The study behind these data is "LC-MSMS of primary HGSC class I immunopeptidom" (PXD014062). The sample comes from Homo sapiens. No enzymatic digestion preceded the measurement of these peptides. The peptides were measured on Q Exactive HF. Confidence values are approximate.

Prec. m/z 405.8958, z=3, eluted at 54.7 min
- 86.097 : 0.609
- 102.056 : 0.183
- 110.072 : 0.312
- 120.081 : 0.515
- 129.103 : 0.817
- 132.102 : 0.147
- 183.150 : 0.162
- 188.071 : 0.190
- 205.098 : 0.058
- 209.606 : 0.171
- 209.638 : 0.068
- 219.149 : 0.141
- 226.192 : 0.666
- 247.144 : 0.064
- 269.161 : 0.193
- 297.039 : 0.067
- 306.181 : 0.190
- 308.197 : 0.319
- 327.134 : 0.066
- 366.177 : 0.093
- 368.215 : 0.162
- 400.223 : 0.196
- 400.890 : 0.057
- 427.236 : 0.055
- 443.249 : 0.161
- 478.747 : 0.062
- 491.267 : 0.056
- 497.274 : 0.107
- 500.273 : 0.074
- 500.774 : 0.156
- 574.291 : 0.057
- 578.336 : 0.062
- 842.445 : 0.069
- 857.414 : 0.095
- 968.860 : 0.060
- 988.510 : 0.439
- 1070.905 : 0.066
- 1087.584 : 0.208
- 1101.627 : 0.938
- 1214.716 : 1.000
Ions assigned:
132.10: y1 +L
269.16: y2 +H
497.27: y4 +LD
988.51: y8
1087.58: y9 +V
366.18: y3-H2O
574.29: b5-NH3
400.22: p-NH3(3+)
86.10: L/I immonium
102.06: E immonium
110.07: H immonium
120.08: F immonium
Leading candidate: KVFSEKLDHL (99%)
Molecular formula: C56H90N14O16 | Monoisotopic mass: 1214.6659 Da | Mass error: -0.3 ppm | Matched intensity: 34% | Protein match: E3 ubiquitin-protein ligase RNF123 (RNF123, Q5XPI4) | Location: 809-818